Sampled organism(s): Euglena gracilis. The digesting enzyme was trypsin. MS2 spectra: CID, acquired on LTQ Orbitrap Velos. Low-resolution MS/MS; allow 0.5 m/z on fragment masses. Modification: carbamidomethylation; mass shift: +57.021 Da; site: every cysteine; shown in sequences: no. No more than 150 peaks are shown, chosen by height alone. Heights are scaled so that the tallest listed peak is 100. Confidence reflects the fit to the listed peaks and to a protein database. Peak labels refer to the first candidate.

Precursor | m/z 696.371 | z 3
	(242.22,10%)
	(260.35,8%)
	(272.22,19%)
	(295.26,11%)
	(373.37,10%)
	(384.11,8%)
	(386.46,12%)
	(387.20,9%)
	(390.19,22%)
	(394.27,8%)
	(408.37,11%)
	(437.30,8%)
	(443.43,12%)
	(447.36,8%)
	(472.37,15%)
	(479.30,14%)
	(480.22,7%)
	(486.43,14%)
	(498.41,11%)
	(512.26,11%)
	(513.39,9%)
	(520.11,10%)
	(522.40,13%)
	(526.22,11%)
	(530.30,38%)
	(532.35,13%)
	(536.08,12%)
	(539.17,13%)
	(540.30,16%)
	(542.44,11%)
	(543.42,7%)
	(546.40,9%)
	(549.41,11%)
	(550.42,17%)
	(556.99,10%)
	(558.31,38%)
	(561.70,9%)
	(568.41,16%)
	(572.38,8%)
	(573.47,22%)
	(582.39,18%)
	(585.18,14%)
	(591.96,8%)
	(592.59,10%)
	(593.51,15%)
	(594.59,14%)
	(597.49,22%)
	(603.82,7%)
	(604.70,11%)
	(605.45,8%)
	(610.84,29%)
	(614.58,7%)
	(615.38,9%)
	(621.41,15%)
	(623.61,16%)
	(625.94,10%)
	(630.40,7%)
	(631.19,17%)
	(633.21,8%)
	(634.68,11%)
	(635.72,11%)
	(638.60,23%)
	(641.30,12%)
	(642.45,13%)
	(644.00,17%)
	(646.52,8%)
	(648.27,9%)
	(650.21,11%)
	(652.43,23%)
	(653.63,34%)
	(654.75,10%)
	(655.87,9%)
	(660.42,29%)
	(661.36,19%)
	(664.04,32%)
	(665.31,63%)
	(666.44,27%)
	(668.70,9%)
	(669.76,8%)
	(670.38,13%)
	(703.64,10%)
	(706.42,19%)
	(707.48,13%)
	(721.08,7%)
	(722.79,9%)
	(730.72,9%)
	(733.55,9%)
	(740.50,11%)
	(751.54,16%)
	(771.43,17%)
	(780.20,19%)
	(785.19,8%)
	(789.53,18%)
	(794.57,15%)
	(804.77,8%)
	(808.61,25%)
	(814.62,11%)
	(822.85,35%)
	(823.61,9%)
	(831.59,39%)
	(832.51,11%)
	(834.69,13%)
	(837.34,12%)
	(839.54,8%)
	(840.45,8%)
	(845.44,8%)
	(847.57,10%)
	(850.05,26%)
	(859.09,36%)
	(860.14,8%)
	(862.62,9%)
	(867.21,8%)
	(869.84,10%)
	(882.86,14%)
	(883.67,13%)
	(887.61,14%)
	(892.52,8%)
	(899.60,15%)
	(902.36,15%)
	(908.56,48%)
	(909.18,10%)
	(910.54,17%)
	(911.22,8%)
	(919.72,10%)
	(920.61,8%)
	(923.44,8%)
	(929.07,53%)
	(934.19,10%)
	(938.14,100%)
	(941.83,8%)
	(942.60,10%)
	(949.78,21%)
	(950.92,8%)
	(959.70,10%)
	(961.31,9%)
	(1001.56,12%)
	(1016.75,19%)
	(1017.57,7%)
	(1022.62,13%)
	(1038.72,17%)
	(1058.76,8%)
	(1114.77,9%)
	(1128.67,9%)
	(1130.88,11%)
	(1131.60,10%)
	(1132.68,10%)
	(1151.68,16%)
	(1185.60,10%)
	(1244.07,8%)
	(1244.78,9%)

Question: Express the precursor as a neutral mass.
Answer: Multiplying (m/z − 1.00728) by 3 gives a neutral mass of 2086.091 Da.

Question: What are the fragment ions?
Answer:
272.22 y2
472.37 y4
530.30 y14³⁺
573.47 y5
593.51 b11²⁺
665.31 y12²⁺
721.08 y13-H2O²⁺
789.53 y7
794.57 y14²⁺
808.61 b15²⁺
822.85 y15²⁺
859.09 b16²⁺
887.61 y16²⁺
902.36 y8
908.56 b17²⁺
929.07 y17-H2O²⁺
938.14 y17²⁺
1128.67 b10
1185.60 b11

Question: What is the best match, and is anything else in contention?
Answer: IVTEGEEKIEGLTDTTVPR
Match confidence: almost certain, 99%
Alternative assignments: none close

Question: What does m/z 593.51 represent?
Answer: m/z 593.51 is assigned as b11²⁺, that is, the first 11 residues (IVTEGEEKIEG), charge 2+.

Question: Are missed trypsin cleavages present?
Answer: 1, C-terminal to K8.

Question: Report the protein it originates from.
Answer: 40S ribosomal protein S6 (A0A7L5NSY9), residues 115 to 133.

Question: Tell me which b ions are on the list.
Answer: b10, b11, b15, b16 and b17.